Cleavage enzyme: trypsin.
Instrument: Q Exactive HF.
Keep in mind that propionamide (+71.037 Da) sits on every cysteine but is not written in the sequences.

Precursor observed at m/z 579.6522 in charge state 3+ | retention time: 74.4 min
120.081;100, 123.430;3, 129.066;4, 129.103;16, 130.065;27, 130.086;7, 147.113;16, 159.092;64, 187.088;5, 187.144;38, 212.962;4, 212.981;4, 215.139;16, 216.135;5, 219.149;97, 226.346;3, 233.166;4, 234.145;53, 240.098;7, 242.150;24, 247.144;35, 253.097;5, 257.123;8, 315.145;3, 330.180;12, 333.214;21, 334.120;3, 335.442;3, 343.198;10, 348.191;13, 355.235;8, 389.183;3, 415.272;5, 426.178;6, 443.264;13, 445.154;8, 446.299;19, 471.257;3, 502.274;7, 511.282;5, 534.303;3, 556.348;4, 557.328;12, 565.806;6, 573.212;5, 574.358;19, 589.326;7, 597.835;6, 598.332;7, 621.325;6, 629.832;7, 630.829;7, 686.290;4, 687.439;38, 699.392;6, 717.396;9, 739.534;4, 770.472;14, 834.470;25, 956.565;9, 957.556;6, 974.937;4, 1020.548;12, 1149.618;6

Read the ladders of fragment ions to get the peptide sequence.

The uncharged mass of the precursor at m/z 579.6522 (3+) is 1735.935 Da.

y ions in order from the C-terminus, measured from water plus a proton (19.018):
y1 147.113: +128.095 = K
y2 234.145: +87.032 = S
y3 333.214: +99.069 = V
y4 446.299: +113.085 = L/I
y5 574.358: +128.059 = Q
y6 687.439: +113.081 = L/I
y7 834.470: +147.031 = M(+15.99)
y8 1020.548: +186.078 = W
Step from the final y ion to the whole peptide (MH+): 716.39 = a gap of unknown composition

b series, read from the N-terminus, beginning at a proton (1.007):
b2 247.144: +246.137 = a gap that fits F + V (order open)
b3 348.191: +101.047 = T
b5 589.326: +241.135 = a gap that fits L/I + Q (order open)
b6 717.396: +128.070 = Q

From these steps alone: [gap 246.137]T[gap 241.135]QWM[Oxidation]LQLVSK. Mass does not tell L from I, so L stands for either.

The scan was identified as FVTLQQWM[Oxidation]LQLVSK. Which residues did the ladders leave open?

- FV: calculated 246.137, observed 246.137
- LQ: calculated 241.143, observed 241.135
Total: 1735.933 Da calculated, 1735.935 Da from the precursor.

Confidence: confident
Peak labels: 120.081: imm(F), 129.103: y1-H2O, 130.086: y1-NH3, 147.113: y1, 159.092: imm(W), 215.139: y4-NH3^2, 216.135: y2-H2O, 219.149: a2, 234.145: y2, 242.150: internal LQ, 247.144: b2, 257.123: internal QQ, 315.145: internal QW, 330.180: b3-H2O, 333.214: y3, 334.120: internal WM[Oxidation], 343.198: internal TLQ, 348.191: b3, 355.235: internal LQL, 389.183: internal M[Oxidation]LQ, 443.264: b4-H2O, 446.299: y4, 471.257: internal TLQQ, 502.274: y8-NH3^2, 556.348: y5-H2O, 557.328: y5-NH3, 565.806: y9-H2O^2, 574.358: y5, 589.326: b5, 629.832: y10-H2O^2, 687.439: y6, 699.392: b6-H2O, 717.396: b6, 770.472: y7-CH4SO, 834.470: y7, 1020.548: y8